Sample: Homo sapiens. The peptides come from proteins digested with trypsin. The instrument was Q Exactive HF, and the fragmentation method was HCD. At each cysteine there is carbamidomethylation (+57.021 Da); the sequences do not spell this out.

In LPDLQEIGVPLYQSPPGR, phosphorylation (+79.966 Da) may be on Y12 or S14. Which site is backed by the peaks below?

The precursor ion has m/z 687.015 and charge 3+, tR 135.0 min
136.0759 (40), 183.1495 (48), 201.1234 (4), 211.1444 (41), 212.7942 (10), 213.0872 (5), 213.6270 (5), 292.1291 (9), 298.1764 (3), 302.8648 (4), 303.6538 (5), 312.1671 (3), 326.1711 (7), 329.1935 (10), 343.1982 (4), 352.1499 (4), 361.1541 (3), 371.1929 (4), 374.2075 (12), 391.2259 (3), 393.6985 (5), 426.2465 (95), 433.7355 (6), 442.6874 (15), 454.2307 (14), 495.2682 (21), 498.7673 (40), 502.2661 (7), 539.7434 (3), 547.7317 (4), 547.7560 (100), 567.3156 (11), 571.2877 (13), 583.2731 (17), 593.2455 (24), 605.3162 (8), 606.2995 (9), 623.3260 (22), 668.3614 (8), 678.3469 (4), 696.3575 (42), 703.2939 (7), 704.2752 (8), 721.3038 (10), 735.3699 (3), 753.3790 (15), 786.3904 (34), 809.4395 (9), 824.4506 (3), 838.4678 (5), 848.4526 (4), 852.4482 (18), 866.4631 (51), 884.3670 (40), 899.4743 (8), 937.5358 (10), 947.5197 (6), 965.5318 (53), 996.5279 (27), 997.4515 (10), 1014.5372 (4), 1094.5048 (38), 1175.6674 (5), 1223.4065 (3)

The fragment evidence, y6++ at 361.1541, y5 at 593.2455 and y6 at 721.3038, agrees with S14 but not with Y12. The modification is on S14: LPDLQEIGVPLYQS[+79.9663]PPGR.

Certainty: confident, 98%
Identified fragments: 329.1935 (y3), 426.2465 (y4), 213.6270 (y4++), 593.2455 (y5), 721.3038 (y6), 361.1541 (y6++), 884.3670 (y7), 442.6874 (y7++), 997.4515 (y8), 1094.5048 (y9), 547.7560 (y9++), 211.1444 (b2), 326.1711 (b3), 567.3156 (b5), 696.3575 (b6), 809.4395 (b7), 866.4631 (b8), 965.5318 (b9), 1175.6674 (b11), 312.1671 (y3-NH3), 495.2682 (y5-H3PO4), 623.3260 (y6-H3PO4), 703.2939 (y6-H2O), 704.2752 (y6-NH3), 352.1499 (y6-H2O++), 786.3904 (y7-H3PO4), 393.6985 (y7-H3PO4++), 899.4743 (y8-H3PO4), 996.5279 (y9-H3PO4), 498.7673 (y9-H3PO4++), 678.3469 (b6-H2O), 848.4526 (b8-H2O), 947.5197 (b9-H2O), 183.1495 (a2), 298.1764 (a3), 668.3614 (a6), 838.4678 (a8), 937.5358 (a9), 213.0872 (internal PD), 292.1291 (internal YQ), 371.1929 (internal LQE), 374.2075 (internal PLY), 454.2307 (internal PDLQ), 502.2661 (internal PLYQ), 583.2731 (internal PDLQE), 136.0759 (imm Y)